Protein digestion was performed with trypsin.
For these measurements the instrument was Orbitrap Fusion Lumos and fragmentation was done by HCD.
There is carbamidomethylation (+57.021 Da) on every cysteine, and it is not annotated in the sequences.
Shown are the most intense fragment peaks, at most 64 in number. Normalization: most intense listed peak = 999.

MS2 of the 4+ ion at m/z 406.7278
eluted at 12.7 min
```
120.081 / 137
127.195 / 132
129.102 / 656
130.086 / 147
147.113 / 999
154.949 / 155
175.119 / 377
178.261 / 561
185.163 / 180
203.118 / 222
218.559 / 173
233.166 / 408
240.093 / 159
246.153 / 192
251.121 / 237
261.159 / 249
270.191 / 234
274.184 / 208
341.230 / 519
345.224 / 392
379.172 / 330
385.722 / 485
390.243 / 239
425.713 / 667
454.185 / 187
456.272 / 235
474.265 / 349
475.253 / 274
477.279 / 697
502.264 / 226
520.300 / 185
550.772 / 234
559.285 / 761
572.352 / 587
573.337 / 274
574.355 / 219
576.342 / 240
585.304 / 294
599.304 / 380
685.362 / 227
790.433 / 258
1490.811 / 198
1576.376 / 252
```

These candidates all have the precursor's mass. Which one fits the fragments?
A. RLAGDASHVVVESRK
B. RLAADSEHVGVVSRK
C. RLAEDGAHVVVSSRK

Option C. Match counts for b and y ions: 5 for A, 4 for B and 11 for C.

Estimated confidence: 0.99
Fragment ions:
m/z 147.113: y(1)
m/z 390.243: y(3)
m/z 477.279: y(4)
m/z 576.342: y(5)
m/z 456.272: y(8)^2
m/z 520.300: y(10)^2
m/z 270.191: b(2)
m/z 341.230: b(3)
m/z 585.304: b(5)
m/z 425.713: b(8)^2
m/z 475.253: b(9)^2
m/z 129.102: y(1)-18
m/z 130.086: y(1)-17